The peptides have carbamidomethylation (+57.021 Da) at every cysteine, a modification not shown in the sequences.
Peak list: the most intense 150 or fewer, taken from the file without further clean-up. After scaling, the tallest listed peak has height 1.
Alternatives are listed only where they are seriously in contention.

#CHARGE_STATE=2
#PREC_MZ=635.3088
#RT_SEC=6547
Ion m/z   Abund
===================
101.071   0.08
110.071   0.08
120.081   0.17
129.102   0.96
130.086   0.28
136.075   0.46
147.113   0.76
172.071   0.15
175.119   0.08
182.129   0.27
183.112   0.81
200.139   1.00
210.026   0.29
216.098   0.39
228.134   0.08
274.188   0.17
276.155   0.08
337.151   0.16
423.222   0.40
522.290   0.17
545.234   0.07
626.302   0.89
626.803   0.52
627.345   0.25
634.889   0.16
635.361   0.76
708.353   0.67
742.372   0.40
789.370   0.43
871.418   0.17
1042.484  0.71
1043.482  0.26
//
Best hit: QVGNYGEVFEK [99%]
PTMs: none
Precursor mass error: -0.5 ppm
Intensity explained: 65%
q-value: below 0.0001
Protein: Amino-acid ABC transporter-binding protein YhdW (yhdW, Q88NB5)
Position in protein: 302-312
Measured neutral mass: 1268.603 Da
Residues the ladder does not order: Q1-V2, G3-N4, G6-E7
Annotated peaks:
101.071 a1
120.081 Imm-F
129.102 y1-H2O
130.086 y1-NH3
136.075 Imm-Y
147.113 y1
172.071 int. GN
200.139 a2
228.134 b2
276.155 y2
423.222 y3
522.290 y4
545.234 b5-NH3
626.302 precursor-H2O 2+
626.803 precursor-H2O 2+ 13C
708.353 y6
871.418 y7
1042.484 y9
1043.482 y9 13C

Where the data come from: The sample under study is from Pseudomonas putida KT2440. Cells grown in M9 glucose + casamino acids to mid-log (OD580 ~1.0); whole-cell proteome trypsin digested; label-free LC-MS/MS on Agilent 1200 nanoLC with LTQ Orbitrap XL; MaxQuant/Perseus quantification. Conditions of this sample: strain: PaW85 (KT2440 isogenic); material: whole cells; genotype: rluA deletion; medium: M9 glucose + casamino acids; time: mid-log phase. Digestion of the proteins employed trypsin. Instrument = LTQ Orbitrap XL.